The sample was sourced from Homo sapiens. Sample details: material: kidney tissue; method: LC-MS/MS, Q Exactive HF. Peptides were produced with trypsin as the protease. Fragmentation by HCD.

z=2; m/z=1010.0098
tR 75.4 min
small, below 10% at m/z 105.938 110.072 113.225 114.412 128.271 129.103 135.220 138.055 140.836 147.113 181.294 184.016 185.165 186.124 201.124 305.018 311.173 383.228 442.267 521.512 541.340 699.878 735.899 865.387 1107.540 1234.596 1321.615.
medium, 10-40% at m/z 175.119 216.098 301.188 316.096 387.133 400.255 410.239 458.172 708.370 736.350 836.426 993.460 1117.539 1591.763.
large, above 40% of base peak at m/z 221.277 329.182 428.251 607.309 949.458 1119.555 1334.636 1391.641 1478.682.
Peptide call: TGGLVISGPMLQQ(deam)EPESFK
Estimated confidence: 75%
Close rivals: TGGLVISGPMLQ(deam)QEPESFK, probability 20%
From protein: StAR-related lipid transfer protein 13 (STARD13, Q9Y3M8); Residues: 281-299; Organism: Homo sapiens; Observed mass: 2018.005 Da
What each peak is (best match): 147.113 -> y(1) | 607.309 -> y(5) | 736.350 -> y(6) | 865.387 -> y(7) | 993.460 -> y(8) | 1334.636 -> y(11) | 1391.641 -> y(12) | 1478.682 -> y(13) | 1591.763 -> y(14) | 216.098 -> b(3) | 329.182 -> b(4) | 428.251 -> b(5) | 541.340 -> b(6) | 129.103 -> y(1)-H2O | 311.173 -> b(4)-H2O | 410.239 -> b(5)-H2O | 301.188 -> a(4) | 400.255 -> a(5) | 201.124 -> int(IS)